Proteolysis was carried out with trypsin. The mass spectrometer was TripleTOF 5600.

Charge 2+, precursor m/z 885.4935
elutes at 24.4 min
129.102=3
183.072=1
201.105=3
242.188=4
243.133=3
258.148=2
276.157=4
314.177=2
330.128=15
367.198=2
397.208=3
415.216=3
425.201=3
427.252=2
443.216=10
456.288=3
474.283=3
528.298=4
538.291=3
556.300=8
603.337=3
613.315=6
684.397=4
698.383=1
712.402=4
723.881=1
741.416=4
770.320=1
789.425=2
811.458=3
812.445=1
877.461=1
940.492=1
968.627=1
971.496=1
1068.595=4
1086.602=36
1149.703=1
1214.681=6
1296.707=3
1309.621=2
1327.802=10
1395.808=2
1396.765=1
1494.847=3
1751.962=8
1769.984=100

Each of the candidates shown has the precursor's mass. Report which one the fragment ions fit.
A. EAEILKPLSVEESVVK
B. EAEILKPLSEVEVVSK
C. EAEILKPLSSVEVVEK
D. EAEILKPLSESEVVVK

C, namely EAEILKPLSSVEVVEK. Tally of matched b and y ions: 9 for A, 9 for B, 16 for C and 9 for D.

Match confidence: 0.99
Assigned peaks: 129.102 = y1-18; 242.188 = internal LK; 243.133 = internal EI; 258.148 = y2-18; 276.157 = y2; 330.128 = b3; 415.216 = a4; 425.201 = b4-18; 443.216 = b4; 456.288 = y4-18; 474.283 = y4; 538.291 = b5-18; 556.300 = b5; 603.337 = y5; 684.397 = b6; 698.383 = b13^2+; 789.425 = y7; 812.445 = b15^2+; 1068.595 = b10; 1086.602 = y10; 1214.681 = y11; 1296.707 = b12; 1327.802 = y12; 1494.847 = b14; 1769.984 = prec